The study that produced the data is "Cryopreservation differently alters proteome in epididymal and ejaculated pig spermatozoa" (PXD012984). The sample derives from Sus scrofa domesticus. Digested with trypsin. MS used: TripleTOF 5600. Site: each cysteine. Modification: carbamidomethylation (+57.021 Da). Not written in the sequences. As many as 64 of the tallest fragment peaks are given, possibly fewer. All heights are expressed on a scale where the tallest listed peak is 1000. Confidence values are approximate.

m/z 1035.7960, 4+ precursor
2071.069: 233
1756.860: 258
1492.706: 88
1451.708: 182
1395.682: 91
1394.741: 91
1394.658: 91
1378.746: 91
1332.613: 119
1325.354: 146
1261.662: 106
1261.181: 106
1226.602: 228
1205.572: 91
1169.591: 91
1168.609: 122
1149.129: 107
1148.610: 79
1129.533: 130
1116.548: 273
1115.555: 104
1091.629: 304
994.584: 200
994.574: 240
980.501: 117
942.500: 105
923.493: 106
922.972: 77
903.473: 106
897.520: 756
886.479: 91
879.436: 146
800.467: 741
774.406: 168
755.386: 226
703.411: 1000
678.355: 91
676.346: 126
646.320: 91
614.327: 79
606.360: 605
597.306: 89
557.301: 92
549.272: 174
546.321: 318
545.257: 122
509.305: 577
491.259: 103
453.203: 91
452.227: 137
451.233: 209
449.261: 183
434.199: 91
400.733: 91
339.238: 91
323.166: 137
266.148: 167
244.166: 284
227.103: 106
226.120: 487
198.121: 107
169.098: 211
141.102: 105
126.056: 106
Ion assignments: 244.166: y2; 509.305: y5; 606.360: y6; 703.411: y7; 800.467: y8; 400.733: y8^2+; 897.520: y9; 449.261: y9^2+; 994.574: y10; 1091.629: y11; 546.321: y11^2+; 1378.746: y14; 923.493: y18^2+; 1148.610: y22^2+; 1261.181: y24^2+; 169.098: b2; 266.148: b3; 491.259: b5; 942.500: b9; 1168.609: b11; 922.972: b17^2+; 198.121: y4-NH3^2+; 141.102: a2; 226.120: int PQ; 227.103: int PE; 339.238: int PIK; 451.233: int PQPQ; 646.320: int PPPQPE; 676.346: int PQPQPQ
ID: APPPQPEPKPEPEPQPQPQPQPIKEEASPPPPPPPPAPK
Certainty: 0.90
Chemical formula: C191H291N47O56
Theoretical neutral mass: 4139.1368 Da
Mass error: +4.4 ppm
Bonds covered: 17 of 38
Measured neutral mass: 4139.155 Da